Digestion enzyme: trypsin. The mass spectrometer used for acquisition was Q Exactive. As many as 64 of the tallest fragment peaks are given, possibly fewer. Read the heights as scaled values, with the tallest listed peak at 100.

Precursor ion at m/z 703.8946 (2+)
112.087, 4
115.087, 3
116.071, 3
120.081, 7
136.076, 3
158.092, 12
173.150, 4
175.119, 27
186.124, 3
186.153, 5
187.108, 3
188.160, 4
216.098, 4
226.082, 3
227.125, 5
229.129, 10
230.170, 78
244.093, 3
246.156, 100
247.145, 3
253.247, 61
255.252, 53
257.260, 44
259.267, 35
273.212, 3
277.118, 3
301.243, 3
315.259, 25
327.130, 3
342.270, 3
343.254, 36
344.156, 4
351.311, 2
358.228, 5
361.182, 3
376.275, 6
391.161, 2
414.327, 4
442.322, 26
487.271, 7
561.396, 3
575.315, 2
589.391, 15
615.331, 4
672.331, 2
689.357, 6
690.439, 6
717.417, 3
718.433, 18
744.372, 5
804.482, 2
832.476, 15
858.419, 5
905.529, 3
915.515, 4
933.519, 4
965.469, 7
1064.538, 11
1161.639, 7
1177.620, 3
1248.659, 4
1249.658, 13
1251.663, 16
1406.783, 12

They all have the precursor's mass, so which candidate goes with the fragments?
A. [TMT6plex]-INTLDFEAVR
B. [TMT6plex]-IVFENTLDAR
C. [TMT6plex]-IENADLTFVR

B, that is, [TMT6plex]-IVFENTLDAR.

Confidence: 99%
Ions assigned:
ion	m/z
y1	175.119
y2	246.156
y3	361.182
y5	575.315
y6	689.357
y8	965.469
y9	1064.538
b1	343.254
b2	442.322
b3	589.391
b4	718.433
b5	832.476
b6	933.519
b8	1161.639
y1-NH3	158.092
y2-NH3	229.129
y3-NH3	344.156
y6-NH3	672.331
b6-H2O	915.515
a1	315.259
a2	414.327
a3	561.396
a4	690.439
a5	804.482
a6	905.529
precursor	1406.783
internal NT	216.098
internal EN-H2O	226.082
internal EN	244.093
internal VF	247.145
internal FE	277.118
internal FEN	391.161
immonium R-NH3	112.087
immonium F	120.081
whole tag	230.170